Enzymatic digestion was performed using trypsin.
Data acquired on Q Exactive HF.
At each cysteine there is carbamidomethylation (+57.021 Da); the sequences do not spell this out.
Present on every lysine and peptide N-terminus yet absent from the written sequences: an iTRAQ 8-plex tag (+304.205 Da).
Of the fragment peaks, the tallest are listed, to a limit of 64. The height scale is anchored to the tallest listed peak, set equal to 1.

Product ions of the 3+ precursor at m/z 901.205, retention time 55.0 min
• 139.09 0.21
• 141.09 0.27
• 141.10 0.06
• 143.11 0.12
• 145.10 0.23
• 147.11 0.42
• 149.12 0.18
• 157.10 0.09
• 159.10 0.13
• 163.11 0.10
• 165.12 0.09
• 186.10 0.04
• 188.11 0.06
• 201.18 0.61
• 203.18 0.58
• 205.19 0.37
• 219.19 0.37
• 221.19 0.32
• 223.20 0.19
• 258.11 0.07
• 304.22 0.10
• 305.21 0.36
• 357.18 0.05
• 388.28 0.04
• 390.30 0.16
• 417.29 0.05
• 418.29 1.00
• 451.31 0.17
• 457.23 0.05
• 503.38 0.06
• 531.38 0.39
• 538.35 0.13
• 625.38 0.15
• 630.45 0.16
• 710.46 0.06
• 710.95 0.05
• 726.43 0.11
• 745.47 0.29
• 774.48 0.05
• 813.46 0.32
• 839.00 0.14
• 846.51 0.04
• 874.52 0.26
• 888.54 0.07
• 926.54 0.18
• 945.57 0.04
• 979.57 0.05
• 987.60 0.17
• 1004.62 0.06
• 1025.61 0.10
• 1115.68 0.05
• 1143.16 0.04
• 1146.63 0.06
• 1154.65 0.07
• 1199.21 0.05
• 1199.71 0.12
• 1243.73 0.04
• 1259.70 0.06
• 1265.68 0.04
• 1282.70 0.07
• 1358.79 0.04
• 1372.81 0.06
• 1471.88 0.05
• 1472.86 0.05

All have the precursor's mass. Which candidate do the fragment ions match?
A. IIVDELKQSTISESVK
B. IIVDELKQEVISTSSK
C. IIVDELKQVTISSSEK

B. In terms of matched b and y ions, the counts are 11 for A, 19 for B and 11 for C.

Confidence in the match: very high
Ions assigned:
mz,ion
451.31,y1
538.35,y2
625.38,y3
726.43,y4
813.46,y5
926.54,y6
1025.61,y7
1154.65,y8
1282.70,y9
418.29,b1
531.38,b2
630.45,b3
745.47,b4
874.52,b5
987.60,b6
710.46,b7++
774.48,b8++
839.00,b9++
888.54,b10++
1265.68,y9-NH3
979.57,b12-H2O++
390.30,a1
503.38,a2
258.11,int(QE)
357.18,int(QEV)
457.23,int(IVDE)